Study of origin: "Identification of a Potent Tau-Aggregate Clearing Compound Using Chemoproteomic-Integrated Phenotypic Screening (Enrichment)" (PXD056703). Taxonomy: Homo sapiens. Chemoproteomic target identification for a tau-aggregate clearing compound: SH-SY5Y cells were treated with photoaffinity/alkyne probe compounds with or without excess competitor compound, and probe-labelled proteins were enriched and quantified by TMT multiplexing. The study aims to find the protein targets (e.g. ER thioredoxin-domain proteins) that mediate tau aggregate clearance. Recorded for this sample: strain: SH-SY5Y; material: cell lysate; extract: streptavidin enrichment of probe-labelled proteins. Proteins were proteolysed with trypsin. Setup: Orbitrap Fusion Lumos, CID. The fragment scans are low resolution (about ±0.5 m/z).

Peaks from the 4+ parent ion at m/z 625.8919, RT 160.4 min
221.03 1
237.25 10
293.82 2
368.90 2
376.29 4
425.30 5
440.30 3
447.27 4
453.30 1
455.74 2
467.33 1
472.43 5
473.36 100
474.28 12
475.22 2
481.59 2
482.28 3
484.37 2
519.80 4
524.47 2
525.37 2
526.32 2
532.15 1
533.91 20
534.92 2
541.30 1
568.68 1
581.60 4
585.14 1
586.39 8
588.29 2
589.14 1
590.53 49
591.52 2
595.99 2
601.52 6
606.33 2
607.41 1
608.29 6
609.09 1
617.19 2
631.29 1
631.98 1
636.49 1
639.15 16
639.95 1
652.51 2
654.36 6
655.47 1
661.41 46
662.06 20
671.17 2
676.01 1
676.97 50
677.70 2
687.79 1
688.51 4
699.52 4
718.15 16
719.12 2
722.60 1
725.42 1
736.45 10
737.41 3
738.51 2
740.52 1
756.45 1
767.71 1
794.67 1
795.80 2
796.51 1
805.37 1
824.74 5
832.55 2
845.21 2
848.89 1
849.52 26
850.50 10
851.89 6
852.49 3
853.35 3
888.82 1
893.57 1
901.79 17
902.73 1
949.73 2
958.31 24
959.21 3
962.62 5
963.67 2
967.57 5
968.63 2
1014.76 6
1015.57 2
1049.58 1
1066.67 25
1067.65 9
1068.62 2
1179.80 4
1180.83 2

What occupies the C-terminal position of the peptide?
Lysine, symbol K.

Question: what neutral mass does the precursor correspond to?
With 1.00728 as the proton mass, (m/z − 1.00728) × 4 = 2499.538 Da.

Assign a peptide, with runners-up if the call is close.
LLGGVTIAQGGVLPNIQAVLLPK[TMT6plex]
Reliability: confident, 99%

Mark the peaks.
- y1+, 376.29
- y2+, 473.36
- y2++, 237.25
- y3+, 586.39
- y3++, 293.82
- y4+, 699.52
- y10++, 661.41
- y11++, 718.15
- y14++, 824.74
- b5+, 440.30
- b7+, 654.36
- b11+, 967.57
- b12+, 1066.67
- b12++, 533.91
- b13+, 1179.80
- b13++, 590.53
- b14++, 639.15
- b19++, 901.79
- b20++, 958.31
- b21++, 1014.76
- y2+ M+1, 474.28
- b7+ M+1, 655.47
- b11+ M+1, 968.63
- b12+ M+1, 1067.65
- b13+ M+1, 1180.83

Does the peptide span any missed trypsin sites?
There are none.